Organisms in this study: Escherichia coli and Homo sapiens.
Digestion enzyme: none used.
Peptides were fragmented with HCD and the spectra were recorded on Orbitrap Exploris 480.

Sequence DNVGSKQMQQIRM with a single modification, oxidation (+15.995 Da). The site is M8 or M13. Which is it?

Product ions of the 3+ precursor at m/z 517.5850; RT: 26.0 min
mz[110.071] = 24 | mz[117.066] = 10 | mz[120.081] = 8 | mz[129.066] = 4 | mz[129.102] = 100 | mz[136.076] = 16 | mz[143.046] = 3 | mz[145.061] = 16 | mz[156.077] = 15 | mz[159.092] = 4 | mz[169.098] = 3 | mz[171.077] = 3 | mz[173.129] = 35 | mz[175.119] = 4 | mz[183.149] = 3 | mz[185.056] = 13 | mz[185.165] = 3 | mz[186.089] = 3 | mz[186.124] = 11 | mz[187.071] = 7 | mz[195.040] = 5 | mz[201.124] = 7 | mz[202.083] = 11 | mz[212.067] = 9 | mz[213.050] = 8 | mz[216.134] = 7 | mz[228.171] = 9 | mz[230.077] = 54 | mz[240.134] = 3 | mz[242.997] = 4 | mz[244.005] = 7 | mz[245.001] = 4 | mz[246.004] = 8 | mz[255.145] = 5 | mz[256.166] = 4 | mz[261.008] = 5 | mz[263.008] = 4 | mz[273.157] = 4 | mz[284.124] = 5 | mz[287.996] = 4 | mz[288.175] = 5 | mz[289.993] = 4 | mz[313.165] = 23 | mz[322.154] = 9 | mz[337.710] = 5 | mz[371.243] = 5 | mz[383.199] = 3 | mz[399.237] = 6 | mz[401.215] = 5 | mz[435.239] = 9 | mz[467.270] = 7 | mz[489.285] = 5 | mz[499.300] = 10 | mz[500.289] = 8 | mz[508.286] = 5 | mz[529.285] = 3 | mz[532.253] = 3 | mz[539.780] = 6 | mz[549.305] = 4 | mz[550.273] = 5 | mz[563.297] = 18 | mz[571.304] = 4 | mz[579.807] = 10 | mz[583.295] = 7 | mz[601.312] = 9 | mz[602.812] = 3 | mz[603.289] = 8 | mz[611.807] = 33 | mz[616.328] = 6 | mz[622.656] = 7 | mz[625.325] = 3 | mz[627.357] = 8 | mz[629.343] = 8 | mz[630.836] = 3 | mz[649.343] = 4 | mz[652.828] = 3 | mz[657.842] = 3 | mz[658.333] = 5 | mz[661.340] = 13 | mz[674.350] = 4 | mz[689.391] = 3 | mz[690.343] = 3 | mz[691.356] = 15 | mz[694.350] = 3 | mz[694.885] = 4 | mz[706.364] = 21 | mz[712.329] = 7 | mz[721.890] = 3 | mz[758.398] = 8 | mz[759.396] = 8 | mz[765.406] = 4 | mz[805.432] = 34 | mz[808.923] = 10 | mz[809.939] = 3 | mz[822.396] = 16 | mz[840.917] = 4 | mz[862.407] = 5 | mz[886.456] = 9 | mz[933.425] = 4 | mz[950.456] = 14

The modified site is M13, giving DNVGSKQMQQIRM[Oxidation]. Localization to M13 is in line with y2 at 322.154, y4 at 563.297 and y5 at 691.356; localization to M8 is not.

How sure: 99%
Labelled peaks: b2 (230.077), y10++ (611.807), y4 (563.297), y6 (822.396), y5 (691.356), y7 (950.456), y11++ (661.340), a2 (202.083), y4-CH4SO (499.300), y10-CH4SO++ (579.807), y7-CH4SO (886.456), b2-H2O (212.067), y2 (322.154), y3 (435.239), b2-NH3 (213.050), y10-NH3++ (603.289), y6-CH4SO (758.398), y5-CH4SO (627.357), y11-CH4SO++ (629.343), y9++ (583.295), b7-NH3 (712.329), y8++ (539.780), internal-GSK-H2O (255.145), internal-GSKQ (401.215), y3-CH4SO (371.243), y7-NH3 (933.425), internal-GSK (273.157), y11-NH3++ (652.828)